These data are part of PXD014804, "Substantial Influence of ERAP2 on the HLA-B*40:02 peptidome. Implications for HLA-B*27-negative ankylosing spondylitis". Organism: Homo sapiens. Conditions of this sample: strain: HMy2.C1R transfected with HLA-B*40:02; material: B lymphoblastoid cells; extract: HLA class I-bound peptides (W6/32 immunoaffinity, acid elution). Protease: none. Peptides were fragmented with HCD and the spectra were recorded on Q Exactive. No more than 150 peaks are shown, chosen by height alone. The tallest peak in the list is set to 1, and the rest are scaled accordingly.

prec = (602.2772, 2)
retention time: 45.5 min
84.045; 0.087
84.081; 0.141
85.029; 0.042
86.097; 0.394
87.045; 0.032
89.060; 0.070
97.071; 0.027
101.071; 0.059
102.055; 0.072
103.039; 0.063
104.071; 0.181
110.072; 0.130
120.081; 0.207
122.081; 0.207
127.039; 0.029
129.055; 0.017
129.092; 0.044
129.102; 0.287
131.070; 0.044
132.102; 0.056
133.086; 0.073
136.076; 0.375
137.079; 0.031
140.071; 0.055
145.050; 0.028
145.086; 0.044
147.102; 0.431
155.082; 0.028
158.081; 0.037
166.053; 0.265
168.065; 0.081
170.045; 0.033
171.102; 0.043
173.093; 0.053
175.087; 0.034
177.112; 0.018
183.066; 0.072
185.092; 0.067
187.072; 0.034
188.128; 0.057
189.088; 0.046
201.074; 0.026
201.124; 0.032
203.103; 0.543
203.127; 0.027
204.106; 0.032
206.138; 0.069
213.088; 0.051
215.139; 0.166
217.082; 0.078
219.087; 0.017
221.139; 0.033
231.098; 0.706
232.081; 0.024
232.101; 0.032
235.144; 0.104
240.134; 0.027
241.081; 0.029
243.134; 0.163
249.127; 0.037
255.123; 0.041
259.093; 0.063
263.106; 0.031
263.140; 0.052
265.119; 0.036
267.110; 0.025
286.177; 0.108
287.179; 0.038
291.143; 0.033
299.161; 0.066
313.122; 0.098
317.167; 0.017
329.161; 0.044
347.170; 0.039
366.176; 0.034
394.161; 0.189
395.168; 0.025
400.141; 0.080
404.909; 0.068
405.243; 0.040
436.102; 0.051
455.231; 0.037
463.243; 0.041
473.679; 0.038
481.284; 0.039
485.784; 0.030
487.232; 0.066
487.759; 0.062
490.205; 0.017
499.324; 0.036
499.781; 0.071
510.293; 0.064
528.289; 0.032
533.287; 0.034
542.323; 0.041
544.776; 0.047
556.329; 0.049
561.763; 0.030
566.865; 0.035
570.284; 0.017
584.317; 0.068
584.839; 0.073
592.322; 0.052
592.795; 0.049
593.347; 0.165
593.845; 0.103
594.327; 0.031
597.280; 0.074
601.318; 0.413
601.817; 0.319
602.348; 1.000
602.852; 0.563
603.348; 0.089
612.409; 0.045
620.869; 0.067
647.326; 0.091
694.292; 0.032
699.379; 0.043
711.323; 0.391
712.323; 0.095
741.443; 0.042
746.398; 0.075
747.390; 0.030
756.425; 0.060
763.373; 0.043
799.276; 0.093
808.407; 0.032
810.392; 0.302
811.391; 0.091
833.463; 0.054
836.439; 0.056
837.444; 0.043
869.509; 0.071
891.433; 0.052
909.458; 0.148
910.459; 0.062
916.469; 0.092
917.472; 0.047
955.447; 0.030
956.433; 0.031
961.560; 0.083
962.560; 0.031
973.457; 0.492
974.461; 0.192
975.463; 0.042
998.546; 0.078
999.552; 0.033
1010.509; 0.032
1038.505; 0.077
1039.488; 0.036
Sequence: TEYVNRQFM[+15.9949] - high
Formula: C52H78N14O17S
Calculated mass: 1202.5390 Da
Cleavages seen: 7 of 8
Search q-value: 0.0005
From protein: Caprin-1 (CAPRIN1, Q14444)
Protein positions: 292-300
Observed mass: 1202.540 Da
Assigned peaks: imm(E-H2O) (84.045), imm(Q) (101.071), imm(E) (102.055), imm(F) (120.081), imm(Y) (136.076), imm(Y) 13C (137.079), y1 (166.053), a2 (203.103), a2 13C (204.106), b2-H2O (213.088), b2 (231.098), b2 13C (232.101), y2 (313.122), b3 (394.161), b3 13C (395.168), y7-CH4SO++ (455.231), y7++ (487.232), y4-CH4SO (533.287), y4 (597.280), y5-CH4SO (647.326), y5-NH3 (694.292), y5 (711.323), y5 13C (712.323), y6-CH4SO (746.398), b6 (763.373), y6 (810.392), y6 13C (811.391), b7 (891.433), y7-CH4SO (909.458), y7-CH4SO 13C (910.459), y7-NH3 (956.433), y7 (973.457), y7 13C (974.461), y7 13C2 (975.463), a8 (1010.509), b8 (1038.505)